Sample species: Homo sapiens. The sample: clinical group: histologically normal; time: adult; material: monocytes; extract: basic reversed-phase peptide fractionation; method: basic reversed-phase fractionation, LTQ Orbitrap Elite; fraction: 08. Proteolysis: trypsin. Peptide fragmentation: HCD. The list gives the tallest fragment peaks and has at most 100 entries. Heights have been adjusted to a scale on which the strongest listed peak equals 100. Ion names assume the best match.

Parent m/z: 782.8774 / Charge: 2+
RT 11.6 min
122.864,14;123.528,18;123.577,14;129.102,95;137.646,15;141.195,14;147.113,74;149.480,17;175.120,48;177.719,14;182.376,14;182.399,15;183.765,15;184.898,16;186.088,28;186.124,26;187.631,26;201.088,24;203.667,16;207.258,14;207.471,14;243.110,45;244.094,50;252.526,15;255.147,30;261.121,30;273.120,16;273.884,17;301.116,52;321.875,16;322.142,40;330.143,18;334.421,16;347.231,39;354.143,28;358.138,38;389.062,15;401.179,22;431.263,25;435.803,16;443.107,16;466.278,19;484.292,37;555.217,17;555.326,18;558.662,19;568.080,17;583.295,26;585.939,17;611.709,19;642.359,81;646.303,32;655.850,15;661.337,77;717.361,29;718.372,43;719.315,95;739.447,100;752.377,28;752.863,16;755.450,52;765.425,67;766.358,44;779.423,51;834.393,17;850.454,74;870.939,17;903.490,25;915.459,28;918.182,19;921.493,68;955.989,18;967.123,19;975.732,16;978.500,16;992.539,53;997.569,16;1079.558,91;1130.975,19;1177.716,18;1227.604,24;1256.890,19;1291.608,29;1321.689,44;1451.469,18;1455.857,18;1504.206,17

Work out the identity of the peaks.
  147.11 y1 +K
  347.23 y3 +TV
  484.29 y4 +H
  555.33 y5 +A
  642.36 y6 +S
  779.42 y7 +H
  850.45 y8 +A
  921.49 y9 +A
  992.54 y10 +A
  1079.56 y11 +S
  661.34 y14 2+ +GGQ
  244.09 b2 +[+43.0058]-AE
  301.12 b3 +G
  358.14 b4 +G
  129.10 y1-H2O
  466.28 y4-H2O
  903.49 y9-H2O
  555.22 b6-H2O
  273.12 a3
  330.14 a4
  243.11 internal-GGQ

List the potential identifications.
[+43.0058]-AEGGQSAAAHSAHTVK
Assignment confidence: very high

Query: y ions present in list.
y1, y3, y4, y5, y6, y7, y8, y9, y10, y11 and y14.

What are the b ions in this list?
b2, b3 and b4.

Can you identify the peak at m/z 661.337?
m/z 661.337 is labelled y14 2+, which refers to the last 14 residues (GGQSAAAHSAHTVK), charge 2+.

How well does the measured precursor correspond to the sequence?
The calculated m/z comes out at 782.8768, for an error of +0.8 ppm.